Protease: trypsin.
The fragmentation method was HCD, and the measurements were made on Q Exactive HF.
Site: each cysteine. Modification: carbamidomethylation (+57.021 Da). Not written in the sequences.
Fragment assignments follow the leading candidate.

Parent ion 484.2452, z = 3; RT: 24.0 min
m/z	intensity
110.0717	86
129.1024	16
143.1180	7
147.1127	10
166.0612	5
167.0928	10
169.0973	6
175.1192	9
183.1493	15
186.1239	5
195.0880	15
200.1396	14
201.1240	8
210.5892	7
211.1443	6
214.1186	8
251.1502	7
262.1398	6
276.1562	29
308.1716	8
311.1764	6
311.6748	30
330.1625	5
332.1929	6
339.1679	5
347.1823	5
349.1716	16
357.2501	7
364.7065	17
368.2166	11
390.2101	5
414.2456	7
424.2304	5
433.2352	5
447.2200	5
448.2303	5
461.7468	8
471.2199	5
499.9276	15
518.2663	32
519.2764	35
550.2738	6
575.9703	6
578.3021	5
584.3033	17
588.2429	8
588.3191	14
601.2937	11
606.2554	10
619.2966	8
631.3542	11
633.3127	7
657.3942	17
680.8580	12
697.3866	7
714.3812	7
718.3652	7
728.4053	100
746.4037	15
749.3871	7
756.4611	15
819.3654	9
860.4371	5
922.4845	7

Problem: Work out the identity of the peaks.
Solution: 147.1127 (y1 +K); 262.1398 (y2 +D); 349.1716 (y3 +S); 519.2764 (y5 +GI); 746.4037 (y7 +NI); 606.2554 (b5); 819.3654 (b7 +VN); 129.1024 (y1-18); 308.1716 (y6-17(2+)); 588.2429 (b5-18)

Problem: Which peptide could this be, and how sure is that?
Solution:
#1 KNEM(ox)SVNIGISDK (0.99)

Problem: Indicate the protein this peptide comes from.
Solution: DNA starvation/stationary phase protection protein (H16_A3108, Q0K738), residues 4 to 16.